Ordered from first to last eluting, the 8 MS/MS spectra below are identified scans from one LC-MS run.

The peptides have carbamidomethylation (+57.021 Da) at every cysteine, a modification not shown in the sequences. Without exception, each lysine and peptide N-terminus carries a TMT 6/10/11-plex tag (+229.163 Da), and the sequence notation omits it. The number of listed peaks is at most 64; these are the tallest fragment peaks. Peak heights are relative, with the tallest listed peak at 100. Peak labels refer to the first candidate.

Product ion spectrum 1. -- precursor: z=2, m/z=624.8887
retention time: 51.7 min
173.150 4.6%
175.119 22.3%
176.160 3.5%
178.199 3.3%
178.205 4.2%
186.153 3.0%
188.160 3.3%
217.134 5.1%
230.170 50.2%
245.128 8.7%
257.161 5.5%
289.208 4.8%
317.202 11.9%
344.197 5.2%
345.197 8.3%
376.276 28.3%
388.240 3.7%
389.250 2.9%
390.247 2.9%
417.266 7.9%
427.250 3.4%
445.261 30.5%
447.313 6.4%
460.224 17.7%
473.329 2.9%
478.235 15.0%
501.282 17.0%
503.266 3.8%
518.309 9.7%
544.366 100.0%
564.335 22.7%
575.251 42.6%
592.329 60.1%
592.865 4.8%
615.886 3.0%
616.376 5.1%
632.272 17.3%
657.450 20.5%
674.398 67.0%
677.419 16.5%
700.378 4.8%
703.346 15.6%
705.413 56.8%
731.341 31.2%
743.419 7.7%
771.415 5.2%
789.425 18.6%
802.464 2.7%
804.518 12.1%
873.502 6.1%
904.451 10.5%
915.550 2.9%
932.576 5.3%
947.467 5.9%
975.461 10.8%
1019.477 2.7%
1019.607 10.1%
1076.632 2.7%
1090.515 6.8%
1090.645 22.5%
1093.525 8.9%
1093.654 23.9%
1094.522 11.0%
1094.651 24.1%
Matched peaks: y1 +K at 376.28 | y2 +A at 447.31 | y3 +P at 544.37 | y4 +L at 657.45 | y5 +F at 804.52 | y6 +Q at 932.58 | b1 +S at 317.20 | b2 +Q at 445.26 | b3 +F at 592.33 | b4 +L at 705.41 | b5 +P at 802.46 | b6 +A at 873.50 | y6-NH3 at 915.55 | b2-H2O at 427.25 | a1 at 289.21 | a2 at 417.27 | a3 at 564.34 | a4 at 677.42 | prec-H2O 2+ at 615.89 | prec-NH3 2+ at 616.38 | whole tag at 230.17
Putative IDs:
1. SQFLPAK - 0.99
Mods: only the fixed ones
Formula: C53[13C]8H99N11[15N]2O14
Calculated monoisotopic mass: 1247.7644 Da
Source protein: THUMP domain-containing protein 1 (Thumpd1, Q99J36)
Species: Mus musculus
Neutral mass: 1247.763 Da

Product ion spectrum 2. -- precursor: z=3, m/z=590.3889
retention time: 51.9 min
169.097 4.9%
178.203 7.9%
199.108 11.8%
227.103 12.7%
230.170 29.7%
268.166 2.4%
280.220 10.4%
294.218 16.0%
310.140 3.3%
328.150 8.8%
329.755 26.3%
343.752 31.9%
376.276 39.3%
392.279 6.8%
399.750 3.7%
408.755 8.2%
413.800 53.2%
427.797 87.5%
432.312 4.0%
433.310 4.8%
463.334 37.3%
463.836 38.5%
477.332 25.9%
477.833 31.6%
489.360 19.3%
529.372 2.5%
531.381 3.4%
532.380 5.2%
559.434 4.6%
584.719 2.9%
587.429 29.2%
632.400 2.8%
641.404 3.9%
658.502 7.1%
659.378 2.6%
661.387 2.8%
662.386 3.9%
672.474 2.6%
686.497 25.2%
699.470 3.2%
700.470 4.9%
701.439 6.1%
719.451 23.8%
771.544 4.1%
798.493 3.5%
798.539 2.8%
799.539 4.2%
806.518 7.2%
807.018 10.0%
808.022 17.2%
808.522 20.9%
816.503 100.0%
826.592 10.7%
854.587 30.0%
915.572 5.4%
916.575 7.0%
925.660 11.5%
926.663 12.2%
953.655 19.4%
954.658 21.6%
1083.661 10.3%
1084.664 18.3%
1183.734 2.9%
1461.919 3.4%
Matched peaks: y1 +K at 376.28 | y2 +L at 489.36 | y4 +ET at 719.45 | y5 +P at 816.50 | y5 2+ at 408.76 | y6 +V at 915.57 | y8 +PA at 1083.66 | b1 +K at 587.43 | b1 2+ at 294.22 | b2 +V at 686.50 | b2 2+ at 343.75 | b3 2+ +P at 392.28 | b4 +A at 854.59 | b4 2+ at 427.80 | b5 +V at 953.66 | b5 2+ at 477.33 | y4-H2O at 701.44 | y5-H2O at 798.49 | y5-H2O 2+ at 399.75 | a1 at 559.43 | a2 at 658.50 | a4 at 826.59 | a5 at 925.66 | prec-NH3 3+ at 584.72 | int(PA) at 169.10 | int(PE-CO) at 199.11 | int(PE) at 227.10 | int(VPA) at 268.17 | int(PET-H2O) at 310.14 | int(PET) at 328.15 | whole tag at 230.17 | a5 isotope at 926.66 | b5 isotope at 954.66
Putative IDs:
1. KVPAVPETLK - 0.99
Mods: only the fixed ones
Formula: C74[13C]12H148N15[15N]3O20
Calculated monoisotopic mass: 1768.1431 Da
Source protein: Large ribosomal subunit protein uL30 (Rpl7, P14148)
Species: Mus musculus
Neutral mass: 1768.145 Da

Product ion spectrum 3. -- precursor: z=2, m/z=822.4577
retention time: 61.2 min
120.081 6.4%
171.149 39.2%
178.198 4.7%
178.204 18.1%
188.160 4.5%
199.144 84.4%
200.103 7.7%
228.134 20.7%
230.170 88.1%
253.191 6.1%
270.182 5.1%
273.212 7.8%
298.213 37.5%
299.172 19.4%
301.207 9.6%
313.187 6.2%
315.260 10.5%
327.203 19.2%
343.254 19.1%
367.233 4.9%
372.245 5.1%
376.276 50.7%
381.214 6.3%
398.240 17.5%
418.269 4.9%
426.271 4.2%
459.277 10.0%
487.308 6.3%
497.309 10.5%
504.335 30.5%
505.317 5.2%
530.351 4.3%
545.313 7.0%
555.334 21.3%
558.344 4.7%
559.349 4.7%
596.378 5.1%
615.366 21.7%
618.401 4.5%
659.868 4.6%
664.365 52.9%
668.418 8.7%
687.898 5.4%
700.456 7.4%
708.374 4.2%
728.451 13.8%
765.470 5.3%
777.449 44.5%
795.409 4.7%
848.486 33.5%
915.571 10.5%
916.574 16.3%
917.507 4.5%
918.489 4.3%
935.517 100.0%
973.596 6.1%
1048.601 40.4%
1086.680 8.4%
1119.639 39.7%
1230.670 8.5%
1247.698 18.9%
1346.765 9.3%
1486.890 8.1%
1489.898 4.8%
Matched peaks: y1 +K at 376.28 | b1 +L at 343.25 | b3 +SD at 545.31 | b4 +Y at 708.37 | b5 +S at 795.41 | a1 at 315.26 | whole tag at 230.17
Putative IDs:
1. LSDYSLSLCK - 0.90
Mods: only the fixed ones
Formula: C67[13C]8H124N14[15N]2O22S
Calculated monoisotopic mass: 1642.9006 Da
Source protein: UDP-glucuronosyltransferase (Ugt2b35, Q8BJL9)
Species: Mus musculus
Neutral mass: 1642.901 Da

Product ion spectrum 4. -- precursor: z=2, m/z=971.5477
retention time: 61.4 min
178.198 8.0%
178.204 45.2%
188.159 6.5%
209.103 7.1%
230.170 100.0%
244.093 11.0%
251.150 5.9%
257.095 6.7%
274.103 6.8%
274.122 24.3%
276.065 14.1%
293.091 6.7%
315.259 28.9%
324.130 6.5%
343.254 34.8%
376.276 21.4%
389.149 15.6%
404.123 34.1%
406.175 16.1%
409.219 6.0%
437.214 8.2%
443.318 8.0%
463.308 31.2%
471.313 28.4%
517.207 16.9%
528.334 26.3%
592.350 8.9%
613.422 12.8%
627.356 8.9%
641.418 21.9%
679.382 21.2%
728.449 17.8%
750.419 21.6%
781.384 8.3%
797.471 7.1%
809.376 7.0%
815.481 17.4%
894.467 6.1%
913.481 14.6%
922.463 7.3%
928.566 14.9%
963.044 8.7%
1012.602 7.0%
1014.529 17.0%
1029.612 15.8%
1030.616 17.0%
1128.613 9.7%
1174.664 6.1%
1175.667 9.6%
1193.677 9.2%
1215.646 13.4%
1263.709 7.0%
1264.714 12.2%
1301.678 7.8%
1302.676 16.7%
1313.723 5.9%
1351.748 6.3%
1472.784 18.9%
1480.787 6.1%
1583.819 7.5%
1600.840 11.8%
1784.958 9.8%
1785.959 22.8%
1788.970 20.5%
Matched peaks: y1 +K at 376.28 | y2 +S at 463.31 | y3 +E at 592.35 | y4 +S at 679.38 | y5 +A at 750.42 | y6 +Y at 913.48 | y7 +T at 1014.53 | y10 +SSL at 1301.68 | b1 +L at 343.25 | b2 +Q at 471.31 | b3 +G at 528.33 | b4 +L at 641.42 | b5 +S at 728.45 | b6 +S at 815.48 | b7 +L at 928.57 | b8 +T at 1029.61 | b10 +YA at 1263.71 | b6-H2O at 797.47 | b9-H2O at 1174.66 | a1 at 315.26 | a2 at 443.32 | a4 at 613.42 | whole tag at 230.17 | b8 isotope at 1030.62
Putative IDs:
1. LQGLSSLTYASESK - 0.99
Mods: only the fixed ones
Formula: C80[13C]8H146N18[15N]2O28
Calculated monoisotopic mass: 1941.0825 Da
Source protein: Tetratricopeptide repeat protein 39C (Ttc39c, Q8VE09)
Species: Mus musculus
Neutral mass: 1941.081 Da

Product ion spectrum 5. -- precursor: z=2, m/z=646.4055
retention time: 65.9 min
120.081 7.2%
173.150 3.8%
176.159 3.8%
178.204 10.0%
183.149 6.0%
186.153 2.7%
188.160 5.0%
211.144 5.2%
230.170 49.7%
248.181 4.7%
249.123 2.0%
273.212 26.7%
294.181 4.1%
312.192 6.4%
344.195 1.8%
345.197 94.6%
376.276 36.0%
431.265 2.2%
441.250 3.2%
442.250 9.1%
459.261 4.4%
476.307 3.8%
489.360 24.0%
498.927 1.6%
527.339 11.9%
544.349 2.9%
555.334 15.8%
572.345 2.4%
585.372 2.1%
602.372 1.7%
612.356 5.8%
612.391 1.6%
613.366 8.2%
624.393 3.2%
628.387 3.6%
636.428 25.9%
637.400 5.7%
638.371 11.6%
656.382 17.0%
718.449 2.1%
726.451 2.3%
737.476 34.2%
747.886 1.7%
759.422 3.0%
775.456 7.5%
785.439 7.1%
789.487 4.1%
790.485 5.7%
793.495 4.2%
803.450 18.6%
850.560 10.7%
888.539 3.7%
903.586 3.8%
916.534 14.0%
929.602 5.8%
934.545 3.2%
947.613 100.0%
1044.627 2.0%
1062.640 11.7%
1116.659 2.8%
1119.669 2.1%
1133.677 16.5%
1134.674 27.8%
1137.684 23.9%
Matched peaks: y1 +K at 376.28 | y2 +L at 489.36 | y3 +F at 636.43 | y4 +T at 737.48 | y5 +L at 850.56 | y6 +P at 947.61 | b1 +D at 345.20 | b2 +P at 442.25 | b3 +L at 555.33 | b4 +T at 656.38 | b5 +F at 803.45 | b6 +L at 916.53 | y6-H2O at 929.60 | b4-H2O at 638.37 | b5-H2O at 785.44 | a3 at 527.34 | a4 at 628.39 | a5 at 775.46 | a6 at 888.54 | prec-H2O 2+ at 637.40 | int(PL-CO) at 183.15 | int(PL) at 211.14 | int(TF) at 249.12 | int(PLT-H2O) at 294.18 | int(PLT) at 312.19 | int(PLTF) at 459.26 | int(PLTFL) at 572.35 | imm(F) at 120.08 | whole tag at 230.17
Putative IDs:
1. DPLTFLK - 0.99
Mods: only the fixed ones
Formula: C56[13C]8H104N10[15N]2O15
Calculated monoisotopic mass: 1290.7953 Da
Source protein: Cytochrome P450 7B1 (Cyp7b1, Q60991)
Species: Mus musculus
Neutral mass: 1290.796 Da

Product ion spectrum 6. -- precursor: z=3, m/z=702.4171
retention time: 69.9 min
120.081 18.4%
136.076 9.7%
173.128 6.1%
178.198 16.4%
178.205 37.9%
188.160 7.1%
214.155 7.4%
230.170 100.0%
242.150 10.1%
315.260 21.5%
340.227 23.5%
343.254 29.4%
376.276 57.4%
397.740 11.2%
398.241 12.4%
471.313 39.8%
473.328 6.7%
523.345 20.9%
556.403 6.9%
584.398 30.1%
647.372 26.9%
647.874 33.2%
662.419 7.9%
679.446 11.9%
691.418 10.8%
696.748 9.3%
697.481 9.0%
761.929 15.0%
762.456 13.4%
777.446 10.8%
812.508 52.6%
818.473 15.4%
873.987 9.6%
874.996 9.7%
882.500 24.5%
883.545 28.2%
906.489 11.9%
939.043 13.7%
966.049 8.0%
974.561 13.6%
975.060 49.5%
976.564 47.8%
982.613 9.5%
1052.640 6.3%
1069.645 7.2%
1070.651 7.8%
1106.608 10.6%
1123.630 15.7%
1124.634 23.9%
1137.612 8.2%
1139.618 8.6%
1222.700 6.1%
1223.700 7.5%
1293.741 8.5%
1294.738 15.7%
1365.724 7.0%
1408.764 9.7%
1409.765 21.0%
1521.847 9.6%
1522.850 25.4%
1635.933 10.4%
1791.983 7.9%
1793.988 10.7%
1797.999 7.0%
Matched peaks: y1 +K at 376.28 | y2 +F at 523.35 | y3 +R at 679.45 | y3 2+ at 340.23 | y4 2+ +D at 397.74 | y7 +SLE at 1123.63 | y8 +V at 1222.70 | y9 +A at 1293.74 | y9 2+ at 647.37 | y10 +D at 1408.76 | y11 +L at 1521.85 | b1 +L at 343.25 | b2 +Q at 471.31 | b3 +I at 584.40 | b4 +L at 697.48 | b5 +D at 812.51 | b6 +A at 883.55 | b7 +V at 982.61 | b8 +S at 1069.65 | y3-NH3 at 662.42 | y4-NH3 at 777.45 | y5-NH3 at 906.49 | y7-NH3 at 1106.61 | b10-NH3 at 1294.74 | b11-NH3 at 1409.77 | a1 at 315.26 | a3 at 556.40 | prec-NH3 3+ at 696.75 | int(QI-CO) at 214.16 | int(QI) at 242.15 | imm(F) at 120.08 | whole tag at 230.17 | y9 2+ isotope at 647.87 | b8 isotope at 1070.65 | y8 isotope at 1223.70
Putative IDs:
1. LQILDAVSLEDRFK - 0.99
Mods: only the fixed ones
Formula: C90[13C]8H163N21[15N]2O27
Calculated monoisotopic mass: 2104.2298 Da
Source protein: Lon protease homolog 2, peroxisomal (Lonp2, Q9DBN5)
Species: Mus musculus
Neutral mass: 2104.229 Da

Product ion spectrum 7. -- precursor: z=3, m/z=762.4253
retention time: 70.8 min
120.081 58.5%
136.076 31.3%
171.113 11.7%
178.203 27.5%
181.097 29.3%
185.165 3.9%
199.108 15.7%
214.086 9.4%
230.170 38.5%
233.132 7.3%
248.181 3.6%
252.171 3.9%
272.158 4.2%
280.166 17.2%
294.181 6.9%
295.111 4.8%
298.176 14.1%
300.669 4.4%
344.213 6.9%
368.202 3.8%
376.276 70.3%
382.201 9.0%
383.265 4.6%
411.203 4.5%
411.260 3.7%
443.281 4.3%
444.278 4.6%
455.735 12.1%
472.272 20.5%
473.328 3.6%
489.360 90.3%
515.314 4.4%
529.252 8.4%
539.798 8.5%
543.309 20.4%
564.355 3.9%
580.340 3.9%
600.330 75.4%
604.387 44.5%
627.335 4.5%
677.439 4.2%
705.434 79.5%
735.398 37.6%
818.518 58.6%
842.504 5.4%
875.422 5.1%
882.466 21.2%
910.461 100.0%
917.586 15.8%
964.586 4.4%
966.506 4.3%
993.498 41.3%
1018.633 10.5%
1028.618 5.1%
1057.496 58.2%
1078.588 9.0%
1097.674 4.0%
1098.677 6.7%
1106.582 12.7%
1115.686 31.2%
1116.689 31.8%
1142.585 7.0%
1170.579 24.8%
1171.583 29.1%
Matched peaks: y1 +K at 376.28 | y2 +I at 489.36 | y3 +D at 604.39 | y4 +T at 705.43 | y5 +I at 818.52 | y6 +V at 917.59 | y7 +T at 1018.63 | y8 +P at 1115.69 | b1 +N at 344.21 | b2 +Q at 472.27 | b3 +A at 543.31 | b4 +G at 600.33 | b6 +YF at 910.46 | b7 +M[Oxidation] at 1057.50 | b8 +L at 1170.58 | y3-NH3 2+ at 294.18 | y8-H2O at 1097.67 | b7-CH4SO at 993.50 | b8-CH4SO at 1106.58 | a2 at 444.28 | a3 at 515.31 | a6 at 882.47 | a8 at 1142.59 | int(PT-CO) at 171.11 | int(PT-H2O) at 181.10 | int(PT) at 199.11 | int(PTV-H2O) at 280.17 | int(FM[Oxidation]) at 295.11 | int(PTV) at 298.18 | int(LPTV) at 411.26 | int(PTVITD) at 627.34 | imm(F) at 120.08 | imm(Y) at 136.08 | whole tag at 230.17 | y8 isotope at 1116.69 | b8 isotope at 1171.58
Putative IDs:
1. NQAGYFM[Oxidation]LPTVITDIK - 0.99
Mods: oxidation on M7
Formula: C99[13C]8H171N21[15N]2O29S
Calculated monoisotopic mass: 2284.2543 Da
Source protein: 2-aminomuconic semialdehyde dehydrogenase (Aldh8a1, Q8BH00)
Species: Mus musculus
Neutral mass: 2284.254 Da

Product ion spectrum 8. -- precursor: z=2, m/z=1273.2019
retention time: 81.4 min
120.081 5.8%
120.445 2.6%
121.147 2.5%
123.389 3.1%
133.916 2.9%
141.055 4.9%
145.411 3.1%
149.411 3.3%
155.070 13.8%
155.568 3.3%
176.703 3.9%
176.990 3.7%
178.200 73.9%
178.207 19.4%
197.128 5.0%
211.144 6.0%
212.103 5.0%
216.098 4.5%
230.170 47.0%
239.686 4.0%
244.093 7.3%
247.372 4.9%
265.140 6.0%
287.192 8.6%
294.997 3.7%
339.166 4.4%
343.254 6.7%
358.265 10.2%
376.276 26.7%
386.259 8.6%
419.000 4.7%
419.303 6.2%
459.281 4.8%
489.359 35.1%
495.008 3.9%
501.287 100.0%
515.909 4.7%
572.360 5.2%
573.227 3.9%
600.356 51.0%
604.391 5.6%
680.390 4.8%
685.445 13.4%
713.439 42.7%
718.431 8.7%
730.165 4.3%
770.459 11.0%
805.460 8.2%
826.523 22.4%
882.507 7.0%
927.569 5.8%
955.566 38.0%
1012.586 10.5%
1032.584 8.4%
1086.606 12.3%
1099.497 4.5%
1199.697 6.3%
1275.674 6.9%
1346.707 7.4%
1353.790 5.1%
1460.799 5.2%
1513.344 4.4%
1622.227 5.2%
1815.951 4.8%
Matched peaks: y1 +K at 376.28 | y2 +L at 489.36 | y3 +D at 604.39 | y4 +N at 718.43 | y5 +S at 805.46 | y7 +NL at 1032.58 | y9 +NE at 1275.67 | y10 +A at 1346.71 | b1 +G at 287.19 | b2 +V at 386.26 | b3 +D at 501.29 | b4 +V at 600.36 | b5 +I at 713.44 | b6 +I at 826.52 | b7 +E at 955.57 | b8 +M at 1086.61 | b9 +L at 1199.70 | y14-NH3 at 1815.95 | a2 at 358.27 | a4 at 572.36 | a5 at 685.45 | a7 at 927.57 | int(NE-CO) at 216.10 | int(NE) at 244.09 | whole tag at 230.17
Putative IDs:
1. GVDVIIEMLANENLSNDLK - 0.99
Mods: only the fixed ones
Formula: C105[13C]8H191N25[15N]2O36S
Calculated monoisotopic mass: 2544.3875 Da
Source protein: Quinone oxidoreductase (Cryz, P47199)
Species: Mus musculus
Neutral mass: 2544.389 Da

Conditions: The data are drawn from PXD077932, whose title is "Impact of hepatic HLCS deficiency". Species: Mus musculus. Sample details: run type: fraction series; material: liver; genotype: Hlcs floxed; time: 24 h fasted; tmt mix: eGFP-injected control and iCre-injected Hlcs liver knockout; fraction: 11. The peptides come from proteins digested with trypsin. Spectra were recorded on Orbitrap Fusion Lumos using HCD fragmentation.